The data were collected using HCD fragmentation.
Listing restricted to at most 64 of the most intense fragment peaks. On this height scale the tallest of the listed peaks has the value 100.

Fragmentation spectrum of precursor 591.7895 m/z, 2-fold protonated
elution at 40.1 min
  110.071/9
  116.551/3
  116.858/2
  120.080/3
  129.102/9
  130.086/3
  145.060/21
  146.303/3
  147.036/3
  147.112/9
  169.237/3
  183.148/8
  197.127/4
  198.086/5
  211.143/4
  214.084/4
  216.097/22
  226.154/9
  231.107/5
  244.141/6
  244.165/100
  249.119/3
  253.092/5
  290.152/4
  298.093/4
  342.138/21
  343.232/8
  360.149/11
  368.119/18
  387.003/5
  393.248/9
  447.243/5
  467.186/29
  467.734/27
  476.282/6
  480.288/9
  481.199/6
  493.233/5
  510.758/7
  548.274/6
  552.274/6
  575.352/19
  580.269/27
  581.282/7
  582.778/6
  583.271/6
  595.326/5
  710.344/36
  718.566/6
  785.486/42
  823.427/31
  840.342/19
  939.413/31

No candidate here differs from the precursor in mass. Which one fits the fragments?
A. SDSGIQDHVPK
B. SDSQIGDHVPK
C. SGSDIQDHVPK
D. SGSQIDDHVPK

Answer: D, SGSQIDDHVPK. Matched b and y ion counts: 9 for A, 9 for B, 9 for C and 11 for D.

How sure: high, 99%
Peak assignments: 110.071 -> Imm-H; 129.102 -> y1-H2O; 130.086 -> y1-NH3; 145.060 -> b2; 147.112 -> y1; 197.127 -> internal VP; 198.086 -> internal SQ-H2O; 214.084 -> b3-H2O; 216.097 -> internal SQ; 226.154 -> y2-H2O; 244.165 -> y2; 253.092 -> internal DH; 342.138 -> b4-H2O; 343.232 -> y3; 360.149 -> b4; 368.119 -> internal DDH; 467.186 -> internal DDHV; 467.734 -> y8-NH3(2+); 480.288 -> y4; 481.199 -> internal IDDH; 510.758 -> y9-H2O(2+); 548.274 -> y10(2+); 582.778 -> precursor-H2O(2+); 583.271 -> precursor-NH3(2+); 710.344 -> y6; 823.427 -> y7; 840.342 -> b8; 939.413 -> b9